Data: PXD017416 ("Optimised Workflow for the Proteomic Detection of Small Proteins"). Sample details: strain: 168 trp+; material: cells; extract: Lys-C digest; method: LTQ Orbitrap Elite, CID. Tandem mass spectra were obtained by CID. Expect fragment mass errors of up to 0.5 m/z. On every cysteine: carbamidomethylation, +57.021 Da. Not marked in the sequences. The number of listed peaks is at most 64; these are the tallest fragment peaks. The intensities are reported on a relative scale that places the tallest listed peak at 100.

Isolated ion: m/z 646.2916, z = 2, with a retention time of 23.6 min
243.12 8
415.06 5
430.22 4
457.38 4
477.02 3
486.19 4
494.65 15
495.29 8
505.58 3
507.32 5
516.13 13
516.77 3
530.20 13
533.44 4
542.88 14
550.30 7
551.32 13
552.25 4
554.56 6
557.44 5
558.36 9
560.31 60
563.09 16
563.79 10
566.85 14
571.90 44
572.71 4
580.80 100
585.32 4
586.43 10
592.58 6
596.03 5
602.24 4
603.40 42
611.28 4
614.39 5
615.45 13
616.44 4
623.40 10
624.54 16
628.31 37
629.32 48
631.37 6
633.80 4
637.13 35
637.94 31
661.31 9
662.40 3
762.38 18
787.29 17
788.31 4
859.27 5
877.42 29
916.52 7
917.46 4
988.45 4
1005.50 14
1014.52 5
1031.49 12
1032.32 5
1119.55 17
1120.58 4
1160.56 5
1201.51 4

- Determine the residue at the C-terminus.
  The residue is leucine or isoleucine (L/I).

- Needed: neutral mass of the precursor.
  The m/z less the proton mass (1.00728), all multiplied by 2, is 1290.569 Da.

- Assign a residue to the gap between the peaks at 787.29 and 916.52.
  Gap: 129.23 | Match: glutamate (E) | Residue mass: 129.04

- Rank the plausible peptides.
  {"TANQDTREDEL": "99%"}

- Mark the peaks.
  243.12 = y2-H2O | 530.20 = b5 | 551.32 = y9-H2O^2 | 560.31 = y9^2 | 580.80 = b10^2 | 614.39 = b6-NH3 | 631.37 = b6 | 637.13 = p-H2O^2 | 661.31 = y5 | 662.40 = y5 M+1 | 762.38 = y6 | 787.29 = b7 | 788.31 = b7 M+1 | 877.42 = y7 | 916.52 = b8 | 917.46 = b8 M+1 | 988.45 = y8-NH3 | 1005.50 = y8 | 1014.52 = b9-NH3 | 1031.49 = b9 | 1032.32 = b9 M+1 | 1119.55 = y9 | 1120.58 = y9 M+1 | 1160.56 = b10

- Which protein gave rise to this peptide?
  PTS system fructose-specific EIIA component (levD, P26379), residues 136 to 146.

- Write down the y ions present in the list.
  y5, y6, y7, y8 and y9.

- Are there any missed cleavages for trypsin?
  Number missed: 1, directly after R7.

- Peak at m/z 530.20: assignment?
  m/z 530.20 represents b5, namely the first 5 residues (TANQD), charge 1+.